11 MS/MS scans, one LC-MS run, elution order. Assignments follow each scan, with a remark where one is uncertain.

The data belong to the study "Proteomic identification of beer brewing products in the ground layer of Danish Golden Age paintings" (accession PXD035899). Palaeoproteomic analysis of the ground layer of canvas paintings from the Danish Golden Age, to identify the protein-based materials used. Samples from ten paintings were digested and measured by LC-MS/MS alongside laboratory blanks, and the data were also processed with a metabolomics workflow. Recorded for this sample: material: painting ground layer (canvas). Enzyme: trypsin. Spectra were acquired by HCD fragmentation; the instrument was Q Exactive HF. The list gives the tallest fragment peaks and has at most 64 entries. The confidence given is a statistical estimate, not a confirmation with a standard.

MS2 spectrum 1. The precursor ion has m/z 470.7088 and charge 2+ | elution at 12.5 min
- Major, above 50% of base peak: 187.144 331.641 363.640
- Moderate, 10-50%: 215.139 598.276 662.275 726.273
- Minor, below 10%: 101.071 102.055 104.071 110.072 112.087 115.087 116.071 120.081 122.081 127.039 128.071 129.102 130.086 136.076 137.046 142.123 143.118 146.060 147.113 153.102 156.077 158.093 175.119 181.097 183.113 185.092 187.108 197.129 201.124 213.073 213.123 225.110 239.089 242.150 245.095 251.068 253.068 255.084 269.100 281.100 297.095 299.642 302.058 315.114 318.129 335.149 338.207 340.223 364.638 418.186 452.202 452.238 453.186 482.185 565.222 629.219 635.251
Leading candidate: TLPM[+15.9949]M[+15.9949]C[+57.0215]R
Posterior probability: 0.85
Molecular formula: C36H65N11O12S3; Monoisotopic mass: 939.3976 Da; Residues whose order the peaks leave open: T1-L2
Fragment assignments: 175.119 y1 +R, 335.149 y2 +C[+57.0215], 482.185 y3 +M[+15.9949], 629.219 y4 +M[+15.9949], 315.114 y4++, 726.273 y5 +P, 363.640 y5++, 215.139 b2 +TL, 158.093 y1-NH3, 418.186 y3-CH4SO, 565.222 y4-CH4SO, 662.275 y5-CH4SO, 331.641 y5-CH4SO++, 197.129 b2-H2O, 187.144 a2, 245.095 int. PM[+15.9949], 112.087 immonium R-NH3

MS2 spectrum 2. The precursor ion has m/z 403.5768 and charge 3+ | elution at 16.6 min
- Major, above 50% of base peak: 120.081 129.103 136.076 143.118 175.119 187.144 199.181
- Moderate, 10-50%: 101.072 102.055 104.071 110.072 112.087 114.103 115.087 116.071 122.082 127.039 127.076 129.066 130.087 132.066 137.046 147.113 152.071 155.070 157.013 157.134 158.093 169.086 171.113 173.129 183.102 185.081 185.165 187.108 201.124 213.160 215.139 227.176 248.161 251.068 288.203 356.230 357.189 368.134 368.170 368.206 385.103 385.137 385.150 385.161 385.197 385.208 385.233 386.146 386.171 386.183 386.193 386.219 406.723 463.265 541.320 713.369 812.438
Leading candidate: AVIIVGDTHKR
Posterior probability: 0.85
Molecular formula: C53H93N17O15; Monoisotopic mass: 1207.7037 Da; Residues whose order the peaks leave open: A1-V2, G6-D7, T8-K10
Fragment assignments: 175.119 y1 +R, 541.320 y4 +THK, 713.369 y6 +GD, 357.189 y6++, 812.438 y7 +V, 406.723 y7++, 463.265 y8++ +I, 171.113 b2 +AV, 158.093 y1-NH3, 143.118 a2, 385.208 int. IVGD, 110.072 immonium H, 112.087 immonium R-NH3

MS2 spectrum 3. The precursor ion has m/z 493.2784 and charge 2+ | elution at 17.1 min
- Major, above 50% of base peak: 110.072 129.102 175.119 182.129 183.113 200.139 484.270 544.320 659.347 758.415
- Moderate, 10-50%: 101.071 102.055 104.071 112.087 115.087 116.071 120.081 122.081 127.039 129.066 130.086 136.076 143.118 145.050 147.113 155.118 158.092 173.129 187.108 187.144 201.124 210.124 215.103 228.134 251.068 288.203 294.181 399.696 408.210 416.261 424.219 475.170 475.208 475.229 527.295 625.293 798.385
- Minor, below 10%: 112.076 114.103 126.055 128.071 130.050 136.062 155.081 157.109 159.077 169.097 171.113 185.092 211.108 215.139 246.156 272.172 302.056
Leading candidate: QVVDQQLR
Posterior probability: 0.98
Molecular formula: C41H72N14O14; Monoisotopic mass: 984.5352 Da; Residues whose order the peaks leave open: Q1-V2
Fragment assignments: 175.119 y1 +R, 288.203 y2 +L, 416.261 y3 +Q, 544.320 y4 +Q, 659.347 y5 +D, 758.415 y6 +V, 228.134 b2 +QV, 157.109 y1-H2O, 158.092 y1-NH3, 527.295 y4-NH3, 210.124 b2-H2O, 211.108 b2-NH3, 424.219 b4-H2O, 101.071 a1, 200.139 a2, 484.270 prec-H2O++, 112.087 immonium R-NH3

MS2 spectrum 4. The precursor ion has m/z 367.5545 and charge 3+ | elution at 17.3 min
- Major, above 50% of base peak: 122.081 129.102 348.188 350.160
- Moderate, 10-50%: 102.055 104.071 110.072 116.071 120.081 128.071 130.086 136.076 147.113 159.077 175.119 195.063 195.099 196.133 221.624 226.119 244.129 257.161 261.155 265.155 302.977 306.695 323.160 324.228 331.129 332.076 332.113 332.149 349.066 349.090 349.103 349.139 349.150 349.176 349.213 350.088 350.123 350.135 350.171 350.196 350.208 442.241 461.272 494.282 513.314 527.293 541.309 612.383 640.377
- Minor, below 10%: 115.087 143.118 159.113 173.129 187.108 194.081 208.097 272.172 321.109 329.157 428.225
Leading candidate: IGRDVVISNK
Posterior probability: 0.98
Molecular formula: C47H85N15O15; Monoisotopic mass: 1099.6350 Da; Residues whose order the peaks leave open: G2-D4
Fragment assignments: 147.113 y1 +K, 261.155 y2 +N, 348.188 y3 +S, 461.272 y4 +I, 494.282 y9++, 442.241 b4, 221.624 b4++, 541.309 b5 +V, 640.377 b6 +V, 129.102 y1-H2O, 130.086 y1-NH3, 244.129 y2-NH3, 143.118 a2, 513.314 a5, 612.383 a6, 329.157 int. GRD, 428.225 int. GRDV

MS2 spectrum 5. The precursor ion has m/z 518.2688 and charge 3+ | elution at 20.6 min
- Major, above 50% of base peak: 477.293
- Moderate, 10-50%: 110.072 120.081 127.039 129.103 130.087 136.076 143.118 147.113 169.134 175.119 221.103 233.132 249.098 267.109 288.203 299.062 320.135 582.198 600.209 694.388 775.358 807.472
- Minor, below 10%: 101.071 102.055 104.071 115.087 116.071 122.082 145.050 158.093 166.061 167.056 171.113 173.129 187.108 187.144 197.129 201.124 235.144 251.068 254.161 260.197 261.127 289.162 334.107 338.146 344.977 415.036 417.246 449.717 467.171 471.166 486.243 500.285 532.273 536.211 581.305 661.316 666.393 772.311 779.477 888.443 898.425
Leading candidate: EHAM[+15.9949]DPRPETLIK
Posterior probability: 0.90
Molecular formula: C66H109N19O22S; Monoisotopic mass: 1551.7715 Da; Residues whose order the peaks leave open: E1-H2, M4-D5, P6-T10
Fragment assignments: 147.113 y1 +K, 260.197 y2 +I, 187.144 y3++ +L, 477.293 y8++, 267.109 b2 +EH, 338.146 b3 +A, 600.209 b5 +M[+15.9949]D, 129.103 y1-H2O, 130.087 y1-NH3, 249.098 b2-H2O, 320.135 b3-H2O, 467.171 b4-H2O, 536.211 b5-CH4SO, 582.198 b5-H2O, 102.055 a1, 334.107 int. AM[+15.9949]D, 471.166 int. HAM[+15.9949]D, 581.305 int. PRPET, 694.388 int. PRPETL, 110.072 immonium H

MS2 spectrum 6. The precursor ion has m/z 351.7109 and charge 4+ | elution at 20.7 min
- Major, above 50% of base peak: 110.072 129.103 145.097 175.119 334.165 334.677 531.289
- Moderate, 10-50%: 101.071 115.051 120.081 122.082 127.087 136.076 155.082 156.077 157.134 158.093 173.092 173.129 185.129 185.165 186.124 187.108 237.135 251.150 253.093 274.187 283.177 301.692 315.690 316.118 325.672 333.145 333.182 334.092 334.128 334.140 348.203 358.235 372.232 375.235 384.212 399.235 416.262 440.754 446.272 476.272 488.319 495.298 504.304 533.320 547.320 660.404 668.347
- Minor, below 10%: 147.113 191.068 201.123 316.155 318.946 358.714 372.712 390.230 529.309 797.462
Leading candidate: GGPGKPLHLTATVR
Posterior probability: 0.99
Molecular formula: C62H106N20O17; Monoisotopic mass: 1402.8045 Da; Residues whose order the peaks leave open: P3-K5, P6-L7
Fragment assignments: 175.119 y1 +R, 274.187 y2 +V, 375.235 y3 +T, 446.272 y4 +A, 547.320 y5 +T, 660.404 y6 +L, 797.462 y7 +H, 399.235 y7++, 504.304 y9++ +PL, 115.051 b2 +GG, 372.712 b8++, 158.093 y1-NH3, 529.309 y5-H2O, 390.230 y7-H2O++, 495.298 y9-H2O++, 283.177 int. PGK, 348.203 int. PLH, 110.072 immonium H

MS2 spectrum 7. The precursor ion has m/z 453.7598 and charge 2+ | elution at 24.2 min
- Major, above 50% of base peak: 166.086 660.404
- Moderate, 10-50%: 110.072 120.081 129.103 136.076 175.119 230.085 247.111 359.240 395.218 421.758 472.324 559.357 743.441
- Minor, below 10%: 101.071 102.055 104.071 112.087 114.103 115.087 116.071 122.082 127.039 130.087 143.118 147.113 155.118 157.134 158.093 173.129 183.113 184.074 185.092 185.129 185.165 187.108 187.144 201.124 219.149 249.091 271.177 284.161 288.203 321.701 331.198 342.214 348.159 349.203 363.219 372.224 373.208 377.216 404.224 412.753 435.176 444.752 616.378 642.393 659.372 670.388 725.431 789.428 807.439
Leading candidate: VM[+15.9949]TLSALR
Posterior probability: 0.85
Alternatives: VM[+15.9949]TSLALR (prob. 0.10)
The order of two neighbouring residues is in doubt.
Molecular formula: C38H71N11O12S; Monoisotopic mass: 905.5004 Da; Residues whose order the peaks leave open: L4-S5
Fragment assignments under the best match: 175.119 y1 +R, 288.203 y2 +L, 359.240 y3 +A, 559.357 y5 +LS, 660.404 y6 +T, 807.439 y7 +M[+15.9949], 404.224 y7++, 247.111 b2 +VM[+15.9949], 348.159 b3 +T, 158.093 y1-NH3, 271.177 y2-NH3, 342.214 y3-NH3, 642.393 y6-H2O, 321.701 y6-H2O++, 743.441 y7-CH4SO, 789.428 y7-H2O, 372.224 y7-CH4SO++, 395.218 y7-H2O++, 183.113 b2-CH4SO, 284.161 b3-CH4SO, 421.758 prec-CH4SO++, 444.752 prec-H2O++, 373.208 int. TLSA, 112.087 immonium R-NH3

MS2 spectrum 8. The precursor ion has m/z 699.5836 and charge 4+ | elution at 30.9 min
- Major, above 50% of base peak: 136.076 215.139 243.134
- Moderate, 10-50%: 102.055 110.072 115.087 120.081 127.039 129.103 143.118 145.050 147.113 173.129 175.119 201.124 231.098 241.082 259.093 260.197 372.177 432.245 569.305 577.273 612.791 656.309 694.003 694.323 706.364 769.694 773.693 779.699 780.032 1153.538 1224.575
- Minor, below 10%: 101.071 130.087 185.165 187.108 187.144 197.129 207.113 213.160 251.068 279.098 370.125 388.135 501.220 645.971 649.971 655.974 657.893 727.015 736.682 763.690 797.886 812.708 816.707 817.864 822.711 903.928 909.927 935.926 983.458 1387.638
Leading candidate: no peptide assigned

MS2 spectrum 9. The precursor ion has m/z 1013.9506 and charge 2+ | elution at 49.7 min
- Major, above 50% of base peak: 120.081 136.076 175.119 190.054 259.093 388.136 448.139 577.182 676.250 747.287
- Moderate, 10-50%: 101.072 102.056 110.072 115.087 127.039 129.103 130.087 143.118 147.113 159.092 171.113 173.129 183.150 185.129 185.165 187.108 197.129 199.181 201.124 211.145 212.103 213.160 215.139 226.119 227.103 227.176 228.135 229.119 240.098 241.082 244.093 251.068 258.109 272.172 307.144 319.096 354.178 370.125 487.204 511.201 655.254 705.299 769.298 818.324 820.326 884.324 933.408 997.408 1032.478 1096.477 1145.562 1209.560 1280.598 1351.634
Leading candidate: M[+15.9949]QDEVQALVIDNGSGM[+15.9949]C[+57.0215]K
Posterior probability: 0.99
Molecular formula: C80H135N23O32S3; Monoisotopic mass: 2025.8806 Da; Residues whose order the peaks leave open: M1-Q6, G13-S14, G15-M16
Fragment assignments: 147.113 y1 +K, 307.144 y2 +C[+57.0215], 511.201 y4 +GM[+15.9949], 655.254 y6 +GS, 769.298 y7 +N, 884.324 y8 +D, 997.408 y9 +I, 1096.477 y10 +V, 1209.560 y11 +L, 1280.598 y12 +A, 129.103 y1-H2O, 130.087 y1-NH3, 705.299 y7-CH4SO, 820.326 y8-CH4SO, 933.408 y9-CH4SO, 1032.478 y10-CH4SO, 1145.562 y11-CH4SO, 212.103 b2-CH4SO, 101.072 immonium Q, 102.056 immonium E

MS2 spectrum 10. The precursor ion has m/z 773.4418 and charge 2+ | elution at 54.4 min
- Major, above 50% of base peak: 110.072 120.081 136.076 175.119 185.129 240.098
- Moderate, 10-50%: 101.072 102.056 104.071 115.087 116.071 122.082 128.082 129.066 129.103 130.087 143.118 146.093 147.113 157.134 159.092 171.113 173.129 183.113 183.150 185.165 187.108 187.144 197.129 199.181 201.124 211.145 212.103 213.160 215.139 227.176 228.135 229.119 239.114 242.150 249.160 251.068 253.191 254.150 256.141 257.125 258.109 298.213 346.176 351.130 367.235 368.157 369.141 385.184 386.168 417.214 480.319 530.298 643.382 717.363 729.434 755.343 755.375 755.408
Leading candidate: no reliable match

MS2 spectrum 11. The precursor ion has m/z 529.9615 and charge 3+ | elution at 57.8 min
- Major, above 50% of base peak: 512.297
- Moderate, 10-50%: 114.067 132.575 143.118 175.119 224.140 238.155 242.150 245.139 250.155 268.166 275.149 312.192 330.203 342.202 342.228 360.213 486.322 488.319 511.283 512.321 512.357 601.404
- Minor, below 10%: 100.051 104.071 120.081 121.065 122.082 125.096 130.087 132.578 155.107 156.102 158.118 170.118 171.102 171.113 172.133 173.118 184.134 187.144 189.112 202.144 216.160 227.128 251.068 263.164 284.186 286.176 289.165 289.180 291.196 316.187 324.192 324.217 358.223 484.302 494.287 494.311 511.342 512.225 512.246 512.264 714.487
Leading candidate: none found